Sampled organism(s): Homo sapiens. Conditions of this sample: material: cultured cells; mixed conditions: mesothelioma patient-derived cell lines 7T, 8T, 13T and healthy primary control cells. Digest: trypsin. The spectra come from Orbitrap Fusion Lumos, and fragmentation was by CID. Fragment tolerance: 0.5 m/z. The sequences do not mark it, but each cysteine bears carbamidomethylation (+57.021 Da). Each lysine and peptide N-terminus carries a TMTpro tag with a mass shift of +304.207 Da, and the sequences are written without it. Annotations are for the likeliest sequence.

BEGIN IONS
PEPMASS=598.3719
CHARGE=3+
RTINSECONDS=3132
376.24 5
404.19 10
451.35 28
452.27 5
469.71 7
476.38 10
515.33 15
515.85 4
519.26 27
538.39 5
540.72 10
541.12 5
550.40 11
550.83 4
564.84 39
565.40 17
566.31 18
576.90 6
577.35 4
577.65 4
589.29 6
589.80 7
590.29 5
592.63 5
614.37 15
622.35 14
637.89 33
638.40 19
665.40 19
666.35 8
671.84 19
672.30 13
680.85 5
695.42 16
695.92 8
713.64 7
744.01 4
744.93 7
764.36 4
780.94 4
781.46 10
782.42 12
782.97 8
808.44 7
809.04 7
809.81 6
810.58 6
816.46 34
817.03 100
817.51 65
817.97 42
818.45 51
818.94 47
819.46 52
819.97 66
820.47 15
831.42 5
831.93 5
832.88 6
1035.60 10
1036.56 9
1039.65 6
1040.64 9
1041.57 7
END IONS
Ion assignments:
451.35  y1
550.40  y2
713.64  y3
637.89  y5++
404.19  b1
519.26  b2
476.38  b3++
540.72  b4++
622.35  b5++
671.84  b6++
376.24  a1
695.42  y6++ or y3-H2O
452.27  y1 isotope
Sequence: VDKEYVK (highly likely, 90%)
PTMs: only the fixed ones | Molecular formula: C64[13C]21H140N12[15N]6O22 | Precursor error: +1.3 ppm | Species: Homo sapiens | Measured neutral mass: 1792.094 Da | Stretches of unproven order: none